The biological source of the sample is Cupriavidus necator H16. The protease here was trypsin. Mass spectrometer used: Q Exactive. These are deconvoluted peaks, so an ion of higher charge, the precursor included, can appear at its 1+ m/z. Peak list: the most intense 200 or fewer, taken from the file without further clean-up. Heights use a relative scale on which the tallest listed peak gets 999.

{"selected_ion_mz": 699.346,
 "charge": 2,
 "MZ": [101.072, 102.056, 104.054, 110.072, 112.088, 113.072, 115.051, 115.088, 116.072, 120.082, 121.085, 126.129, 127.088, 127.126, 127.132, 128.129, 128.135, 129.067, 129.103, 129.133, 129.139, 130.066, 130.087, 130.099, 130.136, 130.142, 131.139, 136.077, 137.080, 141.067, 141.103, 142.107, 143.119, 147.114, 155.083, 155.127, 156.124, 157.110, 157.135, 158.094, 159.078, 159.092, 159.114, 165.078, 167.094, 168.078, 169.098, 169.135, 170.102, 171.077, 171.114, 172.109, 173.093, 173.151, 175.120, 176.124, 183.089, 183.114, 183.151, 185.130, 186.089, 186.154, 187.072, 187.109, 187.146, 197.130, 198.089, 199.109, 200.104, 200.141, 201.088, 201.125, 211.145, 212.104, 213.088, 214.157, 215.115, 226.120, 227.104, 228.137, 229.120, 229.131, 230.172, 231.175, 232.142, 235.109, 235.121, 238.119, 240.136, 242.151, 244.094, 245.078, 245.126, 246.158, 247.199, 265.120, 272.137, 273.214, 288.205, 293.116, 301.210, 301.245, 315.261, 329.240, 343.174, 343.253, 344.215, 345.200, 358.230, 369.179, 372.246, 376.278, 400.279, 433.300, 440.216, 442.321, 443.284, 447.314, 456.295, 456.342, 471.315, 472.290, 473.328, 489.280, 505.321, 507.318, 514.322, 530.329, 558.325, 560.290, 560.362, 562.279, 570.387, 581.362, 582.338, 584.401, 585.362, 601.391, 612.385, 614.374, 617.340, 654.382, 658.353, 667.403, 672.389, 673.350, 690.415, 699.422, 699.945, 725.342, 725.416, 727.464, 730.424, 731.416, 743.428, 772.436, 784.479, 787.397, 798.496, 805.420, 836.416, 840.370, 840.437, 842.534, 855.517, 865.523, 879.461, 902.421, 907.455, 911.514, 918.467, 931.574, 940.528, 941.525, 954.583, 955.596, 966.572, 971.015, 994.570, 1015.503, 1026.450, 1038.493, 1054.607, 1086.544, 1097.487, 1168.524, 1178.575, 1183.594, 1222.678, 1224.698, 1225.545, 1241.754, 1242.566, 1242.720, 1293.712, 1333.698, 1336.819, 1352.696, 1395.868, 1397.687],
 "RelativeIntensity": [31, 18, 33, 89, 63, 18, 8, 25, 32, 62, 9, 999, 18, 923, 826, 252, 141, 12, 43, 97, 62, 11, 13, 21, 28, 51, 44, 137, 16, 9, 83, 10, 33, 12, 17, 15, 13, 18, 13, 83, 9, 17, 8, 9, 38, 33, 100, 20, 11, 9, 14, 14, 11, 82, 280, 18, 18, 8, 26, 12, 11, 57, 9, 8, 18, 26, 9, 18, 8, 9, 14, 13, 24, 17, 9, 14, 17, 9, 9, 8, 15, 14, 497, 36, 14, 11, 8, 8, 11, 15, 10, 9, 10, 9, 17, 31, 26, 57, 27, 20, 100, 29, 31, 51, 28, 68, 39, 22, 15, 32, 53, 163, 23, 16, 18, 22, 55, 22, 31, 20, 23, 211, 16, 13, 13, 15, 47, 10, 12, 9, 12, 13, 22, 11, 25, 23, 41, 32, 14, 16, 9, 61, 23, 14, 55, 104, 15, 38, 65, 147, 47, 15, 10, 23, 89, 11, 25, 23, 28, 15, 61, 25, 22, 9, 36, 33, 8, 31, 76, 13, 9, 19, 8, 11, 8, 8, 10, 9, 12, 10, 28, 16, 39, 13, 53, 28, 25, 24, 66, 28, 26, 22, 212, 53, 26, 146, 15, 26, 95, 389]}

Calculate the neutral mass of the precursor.
That works out to 1396.677 Da: (m/z − 1.00728) × 2.

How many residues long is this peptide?
Length: 11 residues.

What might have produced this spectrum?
{"[TMT6plex]-AAWDYAMAGGR": "99%"}

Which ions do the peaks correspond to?
104.054 (immonium M); 112.088 (immonium R-NH3); 126.129 (reporter ion); 127.126 (reporter ion); 127.132 (reporter ion); 128.129 (reporter ion); 128.135 (reporter ion); 129.133 (reporter ion); 129.139 (reporter ion); 130.136 (reporter ion); 130.142 (reporter ion); 131.139 (reporter ion); 136.077 (immonium Y); 137.080 (immonium Y isotope); 157.110 (y1-H2O); 158.094 (y1-NH3); 159.092 (immonium W); 175.120 (y1); 176.124 (y1 isotope); 186.089 (int(AGG)); 215.115 (y2-NH3); 230.172 (tag ion); 231.175 (tag ion isotope); 232.142 (y2); 272.137 (y3-NH3); 273.214 (a1); 301.210 (b1); 343.174 (y4-NH3); 372.246 (b2); 530.329 (a3); 558.325 (b3); 562.279 (y6); 673.350 (b4); 725.342 (y7); 836.416 (b5); 840.370 (y8); 879.461 (a6); 907.455 (b6); 1026.450 (y9); 1038.493 (b7); 1097.487 (y10); 1397.687 (prec)